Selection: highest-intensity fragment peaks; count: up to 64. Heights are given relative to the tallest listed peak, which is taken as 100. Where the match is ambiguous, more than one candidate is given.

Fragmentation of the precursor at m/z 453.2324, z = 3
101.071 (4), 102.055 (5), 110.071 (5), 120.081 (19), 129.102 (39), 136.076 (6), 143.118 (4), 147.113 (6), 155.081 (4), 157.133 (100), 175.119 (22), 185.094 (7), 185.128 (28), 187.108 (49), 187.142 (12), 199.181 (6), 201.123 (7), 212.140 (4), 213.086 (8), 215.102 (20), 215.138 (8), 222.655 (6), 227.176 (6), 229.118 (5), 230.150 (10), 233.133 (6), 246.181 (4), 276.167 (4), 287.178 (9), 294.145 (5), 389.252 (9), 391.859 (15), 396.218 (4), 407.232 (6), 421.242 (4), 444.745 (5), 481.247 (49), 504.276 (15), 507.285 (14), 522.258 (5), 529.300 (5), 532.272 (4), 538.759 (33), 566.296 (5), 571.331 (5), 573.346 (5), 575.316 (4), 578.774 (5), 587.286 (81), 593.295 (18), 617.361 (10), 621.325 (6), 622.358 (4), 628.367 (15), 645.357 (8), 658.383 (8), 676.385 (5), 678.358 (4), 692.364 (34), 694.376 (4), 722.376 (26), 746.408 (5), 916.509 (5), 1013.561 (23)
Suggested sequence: ALPDSWDELRR
Probability correct: 99%
Mass error: -2.4 ppm
Intensity explained: 41%
Bond coverage: 6 of 10
Marked peaks: 175.119 [y1 +R], 222.655 [y3^2+ +LR], 573.346 [y4 +E], 287.178 [y4^2+], 481.247 [y7^2+ +SWD], 538.759 [y8^2+ +D], 587.286 [y9^2+ +P], 391.859 [y9^3+], 185.128 [b2 +AL], 578.774 [y9-NH3^2+], 157.133 [a2], 102.055 [immonium E]
Apparently also in the isolation window: ITKPGLELDLTR, charge 3, m/z 452.60; its peaks: 215.138 [b2], 276.167 [y2], 389.252 [y3], 504.276 [y4], 617.361 [y5], 746.408 [y6], 916.509 [y8], 1013.561 [y9]

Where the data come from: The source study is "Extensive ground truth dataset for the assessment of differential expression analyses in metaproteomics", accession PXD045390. Cleavage enzyme: trypsin. These are HCD spectra acquired on Orbitrap Exploris 480.